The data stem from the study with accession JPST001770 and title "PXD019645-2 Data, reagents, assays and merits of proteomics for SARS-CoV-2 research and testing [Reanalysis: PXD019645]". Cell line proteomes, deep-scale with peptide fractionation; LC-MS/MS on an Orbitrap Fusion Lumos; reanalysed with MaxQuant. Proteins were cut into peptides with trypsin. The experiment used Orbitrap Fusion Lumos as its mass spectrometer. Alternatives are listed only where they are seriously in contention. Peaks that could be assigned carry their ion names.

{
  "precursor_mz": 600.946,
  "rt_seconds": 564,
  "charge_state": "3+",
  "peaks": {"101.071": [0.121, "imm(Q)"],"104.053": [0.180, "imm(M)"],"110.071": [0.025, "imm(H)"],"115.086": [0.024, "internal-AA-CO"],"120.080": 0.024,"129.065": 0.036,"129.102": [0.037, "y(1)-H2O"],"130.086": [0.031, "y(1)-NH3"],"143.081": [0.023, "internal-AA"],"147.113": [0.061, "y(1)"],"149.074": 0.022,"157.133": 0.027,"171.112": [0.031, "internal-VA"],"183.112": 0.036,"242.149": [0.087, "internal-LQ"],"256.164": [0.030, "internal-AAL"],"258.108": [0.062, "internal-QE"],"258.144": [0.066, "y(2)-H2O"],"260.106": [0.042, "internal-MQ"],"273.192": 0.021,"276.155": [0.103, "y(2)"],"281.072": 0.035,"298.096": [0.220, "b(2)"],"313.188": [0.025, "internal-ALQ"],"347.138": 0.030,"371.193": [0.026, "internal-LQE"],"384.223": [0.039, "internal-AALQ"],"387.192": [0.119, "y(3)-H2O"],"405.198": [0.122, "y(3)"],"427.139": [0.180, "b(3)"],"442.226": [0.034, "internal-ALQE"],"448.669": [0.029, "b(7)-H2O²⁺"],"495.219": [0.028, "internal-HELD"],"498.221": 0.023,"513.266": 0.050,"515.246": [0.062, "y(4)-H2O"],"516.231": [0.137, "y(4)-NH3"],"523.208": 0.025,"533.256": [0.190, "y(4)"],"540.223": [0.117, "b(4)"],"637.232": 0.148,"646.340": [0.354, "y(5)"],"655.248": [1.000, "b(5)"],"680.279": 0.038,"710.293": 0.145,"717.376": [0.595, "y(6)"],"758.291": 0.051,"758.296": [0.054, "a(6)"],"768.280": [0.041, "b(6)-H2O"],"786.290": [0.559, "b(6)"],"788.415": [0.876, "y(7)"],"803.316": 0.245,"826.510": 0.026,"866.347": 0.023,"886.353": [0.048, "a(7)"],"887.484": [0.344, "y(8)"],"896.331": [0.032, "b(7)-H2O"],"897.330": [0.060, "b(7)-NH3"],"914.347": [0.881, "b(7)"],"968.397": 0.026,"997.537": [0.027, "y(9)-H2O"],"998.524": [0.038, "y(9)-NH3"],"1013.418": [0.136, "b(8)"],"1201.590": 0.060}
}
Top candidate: C(+57.02)HELDMQVAALQEEK (high)
Modified residues: carbamidomethylation on C1 | Elemental formula: C74H121N21O27S2 | Monoisotopic mass: 1799.8182 Da | Bonds covered: 13 of 14 | Precursor neutral mass: 1799.816 Da | Residues whose order the peaks leave open: C1-H2